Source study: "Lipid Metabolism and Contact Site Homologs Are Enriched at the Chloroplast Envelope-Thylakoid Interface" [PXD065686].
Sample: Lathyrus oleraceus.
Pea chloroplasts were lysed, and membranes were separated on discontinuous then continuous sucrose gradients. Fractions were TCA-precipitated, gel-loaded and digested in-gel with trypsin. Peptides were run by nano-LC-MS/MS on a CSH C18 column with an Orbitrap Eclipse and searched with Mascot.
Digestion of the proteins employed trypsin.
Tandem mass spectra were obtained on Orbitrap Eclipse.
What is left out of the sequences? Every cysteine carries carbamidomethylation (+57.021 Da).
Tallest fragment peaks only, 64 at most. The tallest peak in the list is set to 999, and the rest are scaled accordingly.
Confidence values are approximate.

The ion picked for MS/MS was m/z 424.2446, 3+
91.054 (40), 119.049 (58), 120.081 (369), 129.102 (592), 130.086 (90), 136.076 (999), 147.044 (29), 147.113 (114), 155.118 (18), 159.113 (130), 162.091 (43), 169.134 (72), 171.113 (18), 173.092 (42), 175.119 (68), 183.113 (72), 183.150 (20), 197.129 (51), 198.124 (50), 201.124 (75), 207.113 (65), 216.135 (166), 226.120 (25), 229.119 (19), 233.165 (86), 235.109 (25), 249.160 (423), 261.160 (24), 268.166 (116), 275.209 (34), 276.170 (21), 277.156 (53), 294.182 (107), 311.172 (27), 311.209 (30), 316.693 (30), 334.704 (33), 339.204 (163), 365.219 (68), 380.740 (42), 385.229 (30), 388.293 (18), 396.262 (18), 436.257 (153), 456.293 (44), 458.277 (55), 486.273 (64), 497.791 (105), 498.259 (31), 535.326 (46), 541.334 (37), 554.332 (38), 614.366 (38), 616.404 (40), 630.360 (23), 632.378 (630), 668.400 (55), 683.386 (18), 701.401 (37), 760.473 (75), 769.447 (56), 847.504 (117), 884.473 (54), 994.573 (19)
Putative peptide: YLFSKPVAAFK
ID confidence: near certain
Chemical formula: C64H95N13O14; Calculated mass: 1269.7121 Da; Precursor mass error: -0.1 ppm; Share of listed intensity explained: 81%; Cleavages seen: 10 of 10; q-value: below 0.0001; Source protein: AB hydrolase-1 domain-containing protein (KIW84_036225, A0A9D5B6Q8); Species: Pisum sativum; Order not fixed by the main ion series: none
Fragment ions: 136.076 is immonium Y, 632.378 is y6, 129.102 is y1-H2O, 249.160 is a2, 120.081 is immonium F, 216.135 is SK internal, 339.204 is PVAA internal, 436.257 is y4, 847.504 is y8, 268.166 is y5 2+, 147.113 is y1, 294.182 is y2, 497.791 is y9 2+, 130.086 is y1-NH3, 233.165 is LF-CO internal, 760.473 is y7, 169.134 is PV-CO internal, 183.113 is y3 2+, 365.219 is y3, 207.113 is FS-CO internal, 486.273 is PVAAF internal, 277.156 is b2, 197.129 is PV internal, 198.124 is SK-H2O internal, 535.326 is y5, 380.740 is y7 2+, 554.332 is y10 2+, 316.693 is y6 2+, 311.172 is b5-H2O 2+, 235.109 is FS internal, 261.160 is LF internal, 276.170 is y2-H2O, 994.573 is y9, 171.113 is VA internal, 396.262 is KPVA internal